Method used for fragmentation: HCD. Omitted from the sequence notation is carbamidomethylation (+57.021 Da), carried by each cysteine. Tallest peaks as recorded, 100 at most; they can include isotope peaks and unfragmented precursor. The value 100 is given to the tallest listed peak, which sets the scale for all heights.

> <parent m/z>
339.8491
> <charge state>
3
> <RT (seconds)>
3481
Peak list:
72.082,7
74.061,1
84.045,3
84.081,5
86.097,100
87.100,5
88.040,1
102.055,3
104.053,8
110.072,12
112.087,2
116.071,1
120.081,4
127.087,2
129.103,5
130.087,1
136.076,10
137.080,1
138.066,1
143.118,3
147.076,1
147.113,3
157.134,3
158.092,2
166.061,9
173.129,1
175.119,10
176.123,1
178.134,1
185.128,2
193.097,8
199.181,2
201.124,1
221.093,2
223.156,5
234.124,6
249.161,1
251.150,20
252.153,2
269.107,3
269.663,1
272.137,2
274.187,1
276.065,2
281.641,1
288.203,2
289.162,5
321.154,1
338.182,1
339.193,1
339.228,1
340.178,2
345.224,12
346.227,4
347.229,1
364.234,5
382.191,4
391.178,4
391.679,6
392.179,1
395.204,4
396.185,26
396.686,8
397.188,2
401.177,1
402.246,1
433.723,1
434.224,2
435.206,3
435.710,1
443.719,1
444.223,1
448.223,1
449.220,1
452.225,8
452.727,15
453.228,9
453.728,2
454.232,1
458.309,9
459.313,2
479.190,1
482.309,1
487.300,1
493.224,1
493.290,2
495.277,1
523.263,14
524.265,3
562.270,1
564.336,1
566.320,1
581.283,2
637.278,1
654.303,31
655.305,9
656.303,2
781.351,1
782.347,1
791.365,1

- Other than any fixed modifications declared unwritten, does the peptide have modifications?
  No modification to report.

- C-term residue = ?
  Arginine, written R.

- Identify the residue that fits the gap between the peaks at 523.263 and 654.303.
  The step is 131.040; methionine (M) has residue mass 131.040 and matches it.

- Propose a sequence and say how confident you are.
  * ILHMAYNR	0.99

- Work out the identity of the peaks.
  86.097 (imm L/I); 654.303 (y5); 396.185 (y6^2); 251.150 (LH internal); 452.727 (y7^2); 523.263 (y4); 110.072 (imm H); 136.076 (imm Y); 175.119 (y1); 655.305 (y5 iso1); 453.228 (LHMA internal); 396.686 (y6^2 iso1); 452.225 (y3); 104.053 (imm M); 223.156 (LH-CO internal); 87.100 (imm L/I iso1); 364.234 (b3); 289.162 (y2); 382.191 (LHM internal); 269.107 (HM internal); 524.265 (y4 iso1); 397.188 (y6^2 iso2); 252.153 (LH internal iso1); 112.087 (imm R-NH3); 199.181 (a2); 272.137 (y2-NH3); 656.303 (y5 iso2); 158.092 (y1-NH3); 791.365 (y6); 495.277 (b4); 137.080 (imm Y iso1); 637.278 (y5-NH3); 176.123 (y1 iso1); 454.232 (LHMA internal iso1)

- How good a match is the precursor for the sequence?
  +2.8 ppm, based on a calculated m/z of 339.8481.